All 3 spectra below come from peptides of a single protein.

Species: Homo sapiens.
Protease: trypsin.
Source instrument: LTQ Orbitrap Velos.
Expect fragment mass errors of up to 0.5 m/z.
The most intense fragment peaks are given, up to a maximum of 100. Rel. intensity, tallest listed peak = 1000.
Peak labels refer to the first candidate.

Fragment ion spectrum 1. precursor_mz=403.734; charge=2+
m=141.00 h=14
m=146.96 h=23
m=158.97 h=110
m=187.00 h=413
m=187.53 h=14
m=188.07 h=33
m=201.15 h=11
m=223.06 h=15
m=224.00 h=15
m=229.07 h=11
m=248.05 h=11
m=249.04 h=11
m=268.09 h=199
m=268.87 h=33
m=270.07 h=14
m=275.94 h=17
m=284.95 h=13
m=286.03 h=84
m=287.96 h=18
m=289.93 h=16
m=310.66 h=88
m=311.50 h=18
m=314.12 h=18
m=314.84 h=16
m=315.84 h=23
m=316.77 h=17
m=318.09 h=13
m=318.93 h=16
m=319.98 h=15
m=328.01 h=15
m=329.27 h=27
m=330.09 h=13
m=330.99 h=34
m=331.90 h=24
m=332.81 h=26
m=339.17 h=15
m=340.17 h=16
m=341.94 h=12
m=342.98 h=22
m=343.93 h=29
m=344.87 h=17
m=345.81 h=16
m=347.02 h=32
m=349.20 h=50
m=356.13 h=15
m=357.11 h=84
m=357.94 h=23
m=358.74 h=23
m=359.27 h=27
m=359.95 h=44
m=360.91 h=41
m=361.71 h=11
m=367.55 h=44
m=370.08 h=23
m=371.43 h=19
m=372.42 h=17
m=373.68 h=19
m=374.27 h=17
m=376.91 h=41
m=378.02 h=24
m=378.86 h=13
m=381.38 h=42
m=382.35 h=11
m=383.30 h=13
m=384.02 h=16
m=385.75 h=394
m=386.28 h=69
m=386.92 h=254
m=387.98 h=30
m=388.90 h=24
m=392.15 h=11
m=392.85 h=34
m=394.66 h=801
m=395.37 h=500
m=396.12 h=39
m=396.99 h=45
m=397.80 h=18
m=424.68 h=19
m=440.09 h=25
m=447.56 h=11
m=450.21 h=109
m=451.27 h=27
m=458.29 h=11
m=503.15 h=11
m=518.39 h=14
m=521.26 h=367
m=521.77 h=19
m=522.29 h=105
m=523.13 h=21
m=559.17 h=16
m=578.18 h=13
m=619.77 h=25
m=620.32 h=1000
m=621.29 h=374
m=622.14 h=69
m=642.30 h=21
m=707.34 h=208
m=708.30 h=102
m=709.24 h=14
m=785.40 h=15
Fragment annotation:
- y1, 146.96
- a2, 158.97
- b2, 187.00
- b3-H2O, 268.09
- b3, 286.03
- y6 2+, 310.66
- y3, 349.20
- b4, 357.11
- b4 isotope, 357.94
- precursor-H2O 2+, 394.66
- y4, 450.21
- y4 isotope, 451.27
- y5, 521.26
- y6, 620.32
- y6 isotope, 621.29
- b7-H2O, 642.30
- y7, 707.34
- y7 isotope, 708.30
Putative peptide: VSVATTTK
Conf.: 99%
Runners-up: -

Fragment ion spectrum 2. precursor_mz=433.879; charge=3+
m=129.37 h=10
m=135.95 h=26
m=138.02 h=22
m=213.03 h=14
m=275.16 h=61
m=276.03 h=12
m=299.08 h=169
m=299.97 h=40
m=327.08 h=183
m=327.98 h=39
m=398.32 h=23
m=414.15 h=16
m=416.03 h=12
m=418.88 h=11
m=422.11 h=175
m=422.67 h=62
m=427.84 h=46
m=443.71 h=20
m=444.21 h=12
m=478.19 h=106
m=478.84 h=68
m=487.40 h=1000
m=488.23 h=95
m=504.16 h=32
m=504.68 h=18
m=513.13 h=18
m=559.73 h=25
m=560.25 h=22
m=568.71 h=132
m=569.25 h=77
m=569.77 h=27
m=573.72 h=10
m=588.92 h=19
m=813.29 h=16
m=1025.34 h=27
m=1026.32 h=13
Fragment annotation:
- y2 2+, 138.02
- y2, 275.16
- a2, 299.08
- b2, 327.08
- b7-H2O 2+, 398.32
- b3, 414.15
- precursor-H2O 3+, 427.84
- y8 2+, 443.71
- y9-H2O 2+, 478.19
- y9 2+ or y4, 487.40
- b9-H2O 2+, 504.16
- y10-H2O 2+, 559.73
- b7, 813.29
- b9, 1025.34
- b9 isotope, 1026.32
Putative peptide: YYSPQSSPDKK
Conf.: 98%
Runners-up: -

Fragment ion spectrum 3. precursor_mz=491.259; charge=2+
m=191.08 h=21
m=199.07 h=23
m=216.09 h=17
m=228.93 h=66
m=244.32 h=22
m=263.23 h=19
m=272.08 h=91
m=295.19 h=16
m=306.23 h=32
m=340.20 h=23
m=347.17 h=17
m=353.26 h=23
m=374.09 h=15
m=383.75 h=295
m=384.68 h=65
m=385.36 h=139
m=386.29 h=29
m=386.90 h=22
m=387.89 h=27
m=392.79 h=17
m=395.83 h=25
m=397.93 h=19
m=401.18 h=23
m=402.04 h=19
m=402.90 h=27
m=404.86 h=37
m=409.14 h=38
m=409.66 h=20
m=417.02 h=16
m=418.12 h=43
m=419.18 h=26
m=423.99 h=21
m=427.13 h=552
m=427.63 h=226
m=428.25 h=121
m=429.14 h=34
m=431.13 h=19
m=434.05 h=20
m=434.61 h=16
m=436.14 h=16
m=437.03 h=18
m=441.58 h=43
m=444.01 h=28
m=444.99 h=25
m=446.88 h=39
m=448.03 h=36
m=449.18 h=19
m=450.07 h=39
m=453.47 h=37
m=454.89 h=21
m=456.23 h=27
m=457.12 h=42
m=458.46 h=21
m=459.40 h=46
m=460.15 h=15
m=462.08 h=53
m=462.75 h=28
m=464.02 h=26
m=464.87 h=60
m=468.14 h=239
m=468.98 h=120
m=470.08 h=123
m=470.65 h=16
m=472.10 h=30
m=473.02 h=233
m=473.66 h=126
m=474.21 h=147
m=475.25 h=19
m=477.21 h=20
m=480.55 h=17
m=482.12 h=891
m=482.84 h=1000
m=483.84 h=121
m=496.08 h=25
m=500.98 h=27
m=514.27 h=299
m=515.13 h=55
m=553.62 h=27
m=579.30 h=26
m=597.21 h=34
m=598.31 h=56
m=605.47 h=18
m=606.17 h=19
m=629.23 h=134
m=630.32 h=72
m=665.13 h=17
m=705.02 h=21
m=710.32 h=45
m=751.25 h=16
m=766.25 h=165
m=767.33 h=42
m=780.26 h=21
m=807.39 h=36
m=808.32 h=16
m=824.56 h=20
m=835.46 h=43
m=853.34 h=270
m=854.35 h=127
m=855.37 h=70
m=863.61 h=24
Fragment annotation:
- b2-NH3, 199.07
- y2, 272.08
- y6 2+, 383.75
- y3, 385.36
- y3 isotope, 386.29
- y7 2+, 427.13
- b4-H2O, 450.07
- b4, 468.14
- precursor-H2O 2+, 482.12
- y4, 514.27
- y4 isotope, 515.13
- b5, 597.21
- y5, 629.23
- y5 isotope, 630.32
- b6, 710.32
- y6, 766.25
- y6 isotope, 767.33
- b7, 807.39
- b7 isotope, 808.32
- y7, 853.34
- y7 isotope, 854.35
Putative peptide: KSHDELPR
Conf.: 99%
Runners-up: -

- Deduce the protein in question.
  Apolipoprotein B-100 (APOB, P04114).